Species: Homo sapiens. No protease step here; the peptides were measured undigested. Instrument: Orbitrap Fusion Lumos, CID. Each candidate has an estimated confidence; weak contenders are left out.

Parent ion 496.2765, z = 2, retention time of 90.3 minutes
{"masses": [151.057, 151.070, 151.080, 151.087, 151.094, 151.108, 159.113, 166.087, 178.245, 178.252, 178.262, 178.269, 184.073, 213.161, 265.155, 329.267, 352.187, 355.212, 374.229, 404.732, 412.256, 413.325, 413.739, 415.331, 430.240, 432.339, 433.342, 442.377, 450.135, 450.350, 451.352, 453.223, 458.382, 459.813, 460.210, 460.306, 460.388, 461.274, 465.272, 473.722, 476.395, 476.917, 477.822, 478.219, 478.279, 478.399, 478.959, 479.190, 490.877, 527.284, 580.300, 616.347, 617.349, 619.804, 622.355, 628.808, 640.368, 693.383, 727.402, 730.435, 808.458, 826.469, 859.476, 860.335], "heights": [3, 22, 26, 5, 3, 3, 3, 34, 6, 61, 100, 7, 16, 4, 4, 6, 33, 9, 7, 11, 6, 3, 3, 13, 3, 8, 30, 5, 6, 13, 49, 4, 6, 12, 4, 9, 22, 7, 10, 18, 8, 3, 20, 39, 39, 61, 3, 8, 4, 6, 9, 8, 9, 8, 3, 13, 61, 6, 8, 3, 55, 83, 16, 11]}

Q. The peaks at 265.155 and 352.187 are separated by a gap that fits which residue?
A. The gap comes to 87.032. The residue that fits is serine (S), residue mass 87.032.

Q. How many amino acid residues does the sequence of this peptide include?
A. The peptide has 9 residues.

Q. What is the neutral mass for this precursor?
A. Computed: 990.538 Da. Method: (m/z − 1.00728) × 2.

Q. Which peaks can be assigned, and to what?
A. 166.087 (y1), 265.155 (y2), 352.187 (y3), 412.256 (b4), 465.272 (y4), 527.284 (b5), 580.300 (y5), 622.355 (b6-H2O), 640.368 (b6), 693.383 (y6), 727.402 (b7), 808.458 (b8-H2O), 826.469 (b8)

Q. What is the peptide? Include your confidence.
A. NAILDLSVF, very strong

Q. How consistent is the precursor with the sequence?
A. With a calculated m/z of 496.2766, the error comes to -0.2 ppm.

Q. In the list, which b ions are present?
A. b4, b5, b6, b7 and b8.

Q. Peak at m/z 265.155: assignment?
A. The signal at m/z 265.155 is annotated y2: the last 2 residues (VF), charge 1+.

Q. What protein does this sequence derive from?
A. RNA-binding protein 43 (RBM43, Q6ZSC3), residues 111 to 119.